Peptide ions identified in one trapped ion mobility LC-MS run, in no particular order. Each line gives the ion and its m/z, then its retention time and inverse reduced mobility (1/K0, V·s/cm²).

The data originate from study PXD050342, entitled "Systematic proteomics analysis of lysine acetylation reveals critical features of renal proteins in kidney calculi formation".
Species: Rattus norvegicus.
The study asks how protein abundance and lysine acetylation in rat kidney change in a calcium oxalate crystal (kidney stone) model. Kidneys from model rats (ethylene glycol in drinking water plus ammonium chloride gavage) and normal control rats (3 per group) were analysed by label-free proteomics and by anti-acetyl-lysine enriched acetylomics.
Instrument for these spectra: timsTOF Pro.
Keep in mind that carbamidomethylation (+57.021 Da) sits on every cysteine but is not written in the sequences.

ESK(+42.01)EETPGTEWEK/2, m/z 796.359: 19.4 min, 1/K0 1.038
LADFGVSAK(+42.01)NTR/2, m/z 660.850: 26.4 min, 1/K0 0.972
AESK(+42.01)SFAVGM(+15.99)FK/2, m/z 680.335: 31.5 min, 1/K0 0.981
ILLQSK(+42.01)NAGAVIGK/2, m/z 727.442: 33.8 min, 1/K0 1.042
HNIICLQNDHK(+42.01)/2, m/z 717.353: 20.3 min, 1/K0 1.010
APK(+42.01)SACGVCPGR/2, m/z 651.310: 10.4 min, 1/K0 0.941
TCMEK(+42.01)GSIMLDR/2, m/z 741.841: 31.3 min, 1/K0 1.017
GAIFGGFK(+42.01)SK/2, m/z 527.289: 34.3 min, 1/K0 0.897
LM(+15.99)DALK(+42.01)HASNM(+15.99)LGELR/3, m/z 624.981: 31.2 min, 1/K0 0.864
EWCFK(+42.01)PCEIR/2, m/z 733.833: 41.5 min, 1/K0 1.004
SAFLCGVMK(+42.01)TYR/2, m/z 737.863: 42.5 min, 1/K0 1.014
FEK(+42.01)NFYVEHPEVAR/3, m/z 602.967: 31.0 min, 1/K0 0.888
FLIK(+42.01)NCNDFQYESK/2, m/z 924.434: 37.0 min, 1/K0 1.147
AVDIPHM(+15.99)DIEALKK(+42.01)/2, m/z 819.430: 32.5 min, 1/K0 1.113
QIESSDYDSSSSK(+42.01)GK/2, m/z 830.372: 19.4 min, 1/K0 1.083
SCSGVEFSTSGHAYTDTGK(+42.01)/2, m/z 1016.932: 24.5 min, 1/K0 1.177
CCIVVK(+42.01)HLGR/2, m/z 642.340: 22.2 min, 1/K0 0.973
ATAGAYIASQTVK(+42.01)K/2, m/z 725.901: 21.9 min, 1/K0 1.071
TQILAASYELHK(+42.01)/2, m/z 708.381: 36.7 min, 1/K0 1.043
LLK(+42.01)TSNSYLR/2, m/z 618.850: 26.1 min, 1/K0 0.951
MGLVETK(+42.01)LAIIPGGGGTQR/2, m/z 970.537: 50.8 min, 1/K0 1.182
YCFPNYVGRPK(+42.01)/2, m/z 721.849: 34.0 min, 1/K0 1.006
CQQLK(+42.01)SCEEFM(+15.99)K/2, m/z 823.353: 18.6 min, 1/K0 1.055
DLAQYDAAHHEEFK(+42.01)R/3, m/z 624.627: 19.2 min, 1/K0 0.908
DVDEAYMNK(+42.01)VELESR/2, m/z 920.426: 39.1 min, 1/K0 1.122
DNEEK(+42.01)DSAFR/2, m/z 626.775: 15.7 min, 1/K0 0.924
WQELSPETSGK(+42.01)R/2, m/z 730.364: 22.9 min, 1/K0 1.016
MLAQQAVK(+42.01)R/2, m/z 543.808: 15.2 min, 1/K0 0.886
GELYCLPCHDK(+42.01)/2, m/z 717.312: 28.8 min, 1/K0 0.991
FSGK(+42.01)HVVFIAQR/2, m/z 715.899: 28.7 min, 1/K0 1.021
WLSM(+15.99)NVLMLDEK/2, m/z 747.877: 46.7 min, 1/K0 1.036
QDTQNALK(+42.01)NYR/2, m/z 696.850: 17.7 min, 1/K0 0.981
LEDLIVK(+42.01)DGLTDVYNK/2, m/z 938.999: 49.0 min, 1/K0 1.178
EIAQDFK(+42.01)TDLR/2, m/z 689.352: 34.8 min, 1/K0 1.012
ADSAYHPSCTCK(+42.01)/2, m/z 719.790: 10.4 min, 1/K0 0.983
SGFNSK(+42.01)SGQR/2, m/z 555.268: 8.5 min, 1/K0 0.866
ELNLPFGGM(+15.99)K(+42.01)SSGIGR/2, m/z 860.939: 43.1 min, 1/K0 1.110
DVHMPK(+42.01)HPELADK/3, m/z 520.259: 18.6 min, 1/K0 0.842
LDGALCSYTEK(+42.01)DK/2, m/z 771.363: 25.0 min, 1/K0 1.043
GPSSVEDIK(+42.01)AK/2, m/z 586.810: 17.1 min, 1/K0 0.914
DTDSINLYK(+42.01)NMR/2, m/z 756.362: 34.9 min, 1/K0 1.057
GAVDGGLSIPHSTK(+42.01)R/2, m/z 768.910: 22.4 min, 1/K0 1.096
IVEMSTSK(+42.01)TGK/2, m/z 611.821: 15.2 min, 1/K0 0.927
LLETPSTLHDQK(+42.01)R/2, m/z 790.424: 19.8 min, 1/K0 1.079
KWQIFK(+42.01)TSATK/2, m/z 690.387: 28.8 min, 1/K0 0.992
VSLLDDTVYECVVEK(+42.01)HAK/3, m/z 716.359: 46.1 min, 1/K0 0.959
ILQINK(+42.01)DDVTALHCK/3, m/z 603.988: 33.9 min, 1/K0 0.901
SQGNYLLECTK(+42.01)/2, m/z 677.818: 34.8 min, 1/K0 0.988
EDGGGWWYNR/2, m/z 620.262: 31.6 min, 1/K0 0.907
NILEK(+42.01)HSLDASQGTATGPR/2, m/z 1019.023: 24.5 min, 1/K0 1.206
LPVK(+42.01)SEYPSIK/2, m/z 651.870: 30.8 min, 1/K0 0.987
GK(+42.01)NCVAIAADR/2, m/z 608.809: 16.1 min, 1/K0 0.935
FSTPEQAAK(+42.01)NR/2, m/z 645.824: 15.2 min, 1/K0 0.951
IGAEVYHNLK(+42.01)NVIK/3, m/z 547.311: 38.1 min, 1/K0 0.886
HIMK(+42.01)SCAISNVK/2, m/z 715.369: 17.6 min, 1/K0 1.057
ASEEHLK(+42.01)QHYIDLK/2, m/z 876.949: 22.1 min, 1/K0 1.149
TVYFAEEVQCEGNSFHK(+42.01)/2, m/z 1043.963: 39.8 min, 1/K0 1.208
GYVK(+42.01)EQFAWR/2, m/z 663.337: 36.2 min, 1/K0 0.945
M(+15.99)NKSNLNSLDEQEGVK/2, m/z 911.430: 28.6 min, 1/K0 1.131